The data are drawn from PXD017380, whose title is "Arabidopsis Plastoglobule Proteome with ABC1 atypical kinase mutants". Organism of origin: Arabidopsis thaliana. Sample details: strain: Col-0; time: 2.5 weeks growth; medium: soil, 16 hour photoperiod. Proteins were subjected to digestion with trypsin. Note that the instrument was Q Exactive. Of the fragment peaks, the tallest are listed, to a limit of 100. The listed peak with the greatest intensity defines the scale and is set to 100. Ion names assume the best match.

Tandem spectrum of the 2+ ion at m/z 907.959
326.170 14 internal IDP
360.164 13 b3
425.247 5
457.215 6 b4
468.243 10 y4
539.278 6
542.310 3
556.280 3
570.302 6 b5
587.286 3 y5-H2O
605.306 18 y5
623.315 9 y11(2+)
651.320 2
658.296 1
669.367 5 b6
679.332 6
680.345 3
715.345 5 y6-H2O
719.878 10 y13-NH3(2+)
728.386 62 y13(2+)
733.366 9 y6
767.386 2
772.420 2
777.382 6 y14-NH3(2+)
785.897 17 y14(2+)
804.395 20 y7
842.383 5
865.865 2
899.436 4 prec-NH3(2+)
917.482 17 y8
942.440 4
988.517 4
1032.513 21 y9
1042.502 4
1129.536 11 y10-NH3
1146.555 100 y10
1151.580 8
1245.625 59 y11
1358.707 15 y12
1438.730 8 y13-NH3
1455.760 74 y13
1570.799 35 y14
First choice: MIDPLVNDLAQHYTGK
Probability correct: 99%
Elemental formula: C80H127N21O25S | Calculated mass: 1813.9033 Da | Cleavages seen: 11 of 15